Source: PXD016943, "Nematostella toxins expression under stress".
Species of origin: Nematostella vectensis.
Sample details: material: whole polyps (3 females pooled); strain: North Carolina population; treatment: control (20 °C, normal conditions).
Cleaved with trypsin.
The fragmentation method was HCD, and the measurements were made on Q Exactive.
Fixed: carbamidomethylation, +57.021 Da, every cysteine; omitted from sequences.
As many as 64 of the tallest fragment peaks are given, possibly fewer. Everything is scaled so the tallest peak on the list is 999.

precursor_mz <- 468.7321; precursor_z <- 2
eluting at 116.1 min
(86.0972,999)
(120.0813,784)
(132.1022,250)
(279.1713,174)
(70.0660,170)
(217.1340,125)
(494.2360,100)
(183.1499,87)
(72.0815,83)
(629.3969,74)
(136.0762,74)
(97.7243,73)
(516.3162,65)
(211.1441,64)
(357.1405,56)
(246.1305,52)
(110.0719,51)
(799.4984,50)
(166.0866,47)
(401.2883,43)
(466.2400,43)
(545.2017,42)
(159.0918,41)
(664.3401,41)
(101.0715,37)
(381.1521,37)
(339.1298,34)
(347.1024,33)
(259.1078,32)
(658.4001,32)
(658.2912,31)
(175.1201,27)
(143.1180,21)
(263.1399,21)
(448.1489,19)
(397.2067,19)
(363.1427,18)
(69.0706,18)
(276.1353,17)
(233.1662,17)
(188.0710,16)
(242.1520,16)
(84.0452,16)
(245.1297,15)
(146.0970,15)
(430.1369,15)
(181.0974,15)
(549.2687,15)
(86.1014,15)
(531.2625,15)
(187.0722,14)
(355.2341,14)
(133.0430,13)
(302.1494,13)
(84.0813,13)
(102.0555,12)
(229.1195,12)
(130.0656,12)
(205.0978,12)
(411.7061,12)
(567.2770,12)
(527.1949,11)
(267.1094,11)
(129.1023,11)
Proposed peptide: ADCTPIFL
Estimated confidence: very high
Modified residues: only the fixed ones
Molecular formula: C42H65N9O13S
Intensity explained: 63%
Bonds covered: 6 of 7
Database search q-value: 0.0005
Taxon: Nematostella vectensis
Specificity: one end was not made by the enzyme
Stretches of unproven order: A1-D2
Labelled peaks:
(86.0972,999) (Imm-L/I)
(120.0813,784) (Imm-F)
(132.1022,250) (y1)
(279.1713,174) (y2)
(70.0660,170) (Imm-P)
(217.1340,125) (?)
(494.2360,100) (?)
(183.1499,87) (internal-PI-CO)
(72.0815,83) (?)
(629.3969,74) (?)
(136.0762,74) (?)
(97.7243,73) (?)
(516.3162,65) (?)
(211.1441,64) (internal-PI)
(357.1405,56) (?)
(246.1305,52) (?)
(110.0719,51) (?)
(799.4984,50) (?)
(166.0866,47) (?)
(401.2883,43) (?)
(466.2400,43) (?)
(545.2017,42) (b5)
(159.0918,41) (?)
(664.3401,41) (?)
(101.0715,37) (?)
(381.1521,37) (?)
(339.1298,34) (?)
(347.1024,33) (b3)
(259.1078,32) (?)
(658.4001,32) (?)
(658.2912,31) (b6)
(175.1201,27) (?)
(143.1180,21) (?)
(263.1399,21) (?)
(448.1489,19) (b4)
(397.2067,19) (?)
(363.1427,18) (?)
(69.0706,18) (?)
(276.1353,17) (?)
(233.1662,17) (?)
(188.0710,16) (?)
(242.1520,16) (?)
(84.0452,16) (?)
(245.1297,15) (?)
(146.0970,15) (?)
(430.1369,15) (b4-H2O)
(181.0974,15) (?)
(549.2687,15) (?)
(86.1014,15) (?)
(531.2625,15) (?)
(187.0722,14) (b2)
(355.2341,14) (?)
(133.0430,13) (Imm-C(cam))
(302.1494,13) (?)
(84.0813,13) (?)
(102.0555,12) (?)
(229.1195,12) (?)
(130.0656,12) (?)
(205.0978,12) (?)
(411.7061,12) (?)
(567.2770,12) (?)
(527.1949,11) (b5-H2O)
(267.1094,11) (?)
(129.1023,11) (?)